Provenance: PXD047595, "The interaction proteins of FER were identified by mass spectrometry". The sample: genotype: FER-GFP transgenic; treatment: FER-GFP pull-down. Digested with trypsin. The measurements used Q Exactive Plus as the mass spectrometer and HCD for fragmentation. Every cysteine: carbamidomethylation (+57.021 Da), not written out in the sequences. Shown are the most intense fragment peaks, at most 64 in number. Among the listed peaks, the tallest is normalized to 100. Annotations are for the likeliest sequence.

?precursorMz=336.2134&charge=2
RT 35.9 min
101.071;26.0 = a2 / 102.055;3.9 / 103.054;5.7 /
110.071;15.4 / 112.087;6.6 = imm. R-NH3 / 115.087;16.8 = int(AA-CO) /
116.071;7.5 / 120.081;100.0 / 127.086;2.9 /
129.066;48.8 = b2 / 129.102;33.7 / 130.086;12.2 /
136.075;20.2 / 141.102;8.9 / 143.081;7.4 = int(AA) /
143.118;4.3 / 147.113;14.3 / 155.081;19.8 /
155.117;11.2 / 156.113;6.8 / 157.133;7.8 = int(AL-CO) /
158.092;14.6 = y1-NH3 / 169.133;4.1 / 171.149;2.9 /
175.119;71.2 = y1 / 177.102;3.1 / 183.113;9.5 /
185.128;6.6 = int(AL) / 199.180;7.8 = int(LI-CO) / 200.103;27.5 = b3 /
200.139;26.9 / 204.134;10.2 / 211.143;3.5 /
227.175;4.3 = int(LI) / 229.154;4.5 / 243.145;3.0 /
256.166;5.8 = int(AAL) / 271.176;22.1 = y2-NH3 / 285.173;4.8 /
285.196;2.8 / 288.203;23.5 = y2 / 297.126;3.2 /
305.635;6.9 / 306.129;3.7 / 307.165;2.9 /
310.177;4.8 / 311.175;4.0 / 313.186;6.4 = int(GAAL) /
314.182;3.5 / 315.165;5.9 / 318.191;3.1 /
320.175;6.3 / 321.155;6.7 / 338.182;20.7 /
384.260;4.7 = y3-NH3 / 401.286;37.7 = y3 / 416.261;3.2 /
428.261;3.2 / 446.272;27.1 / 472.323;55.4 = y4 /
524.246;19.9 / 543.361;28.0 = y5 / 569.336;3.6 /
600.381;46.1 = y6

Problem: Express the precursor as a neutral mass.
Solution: Neutral mass: 670.412 Da; formula: (m/z − 1.00728) × 2.

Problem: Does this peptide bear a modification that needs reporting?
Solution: Nope.

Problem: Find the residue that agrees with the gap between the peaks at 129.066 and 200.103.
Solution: Here the gap is 71.037, a match for alanine (A) with its residue mass of 71.037.

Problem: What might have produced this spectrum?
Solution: AGAALIR
Confidence in the match: very high, 99%